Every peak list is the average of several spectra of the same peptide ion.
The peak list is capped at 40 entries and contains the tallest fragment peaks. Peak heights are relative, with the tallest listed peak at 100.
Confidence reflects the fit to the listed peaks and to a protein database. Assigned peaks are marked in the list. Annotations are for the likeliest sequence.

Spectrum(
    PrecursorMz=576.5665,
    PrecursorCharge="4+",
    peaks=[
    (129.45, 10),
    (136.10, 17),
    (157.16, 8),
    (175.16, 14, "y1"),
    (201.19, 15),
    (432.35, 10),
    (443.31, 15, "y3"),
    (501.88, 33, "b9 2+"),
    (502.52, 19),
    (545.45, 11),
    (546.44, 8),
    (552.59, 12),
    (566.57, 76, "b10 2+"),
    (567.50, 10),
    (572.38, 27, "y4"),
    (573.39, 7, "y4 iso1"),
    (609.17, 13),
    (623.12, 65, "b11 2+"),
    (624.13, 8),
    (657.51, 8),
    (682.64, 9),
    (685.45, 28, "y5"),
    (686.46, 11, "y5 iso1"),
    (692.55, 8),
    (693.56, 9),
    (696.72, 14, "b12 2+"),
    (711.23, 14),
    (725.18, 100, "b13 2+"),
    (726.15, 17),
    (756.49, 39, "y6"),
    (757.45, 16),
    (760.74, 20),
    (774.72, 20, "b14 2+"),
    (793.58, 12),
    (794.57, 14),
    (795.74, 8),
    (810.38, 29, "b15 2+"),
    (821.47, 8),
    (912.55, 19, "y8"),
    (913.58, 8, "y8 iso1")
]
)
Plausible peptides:
* LRRPPAVPDELFGVALEMHR: firm, 99%
PTMs: none
Calculated monoisotopic mass: 2302.2368 Da

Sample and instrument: The sample material stems from Zea mays. Fragmentation: HCD. Fragment m/z values are accurate only to about 0.5.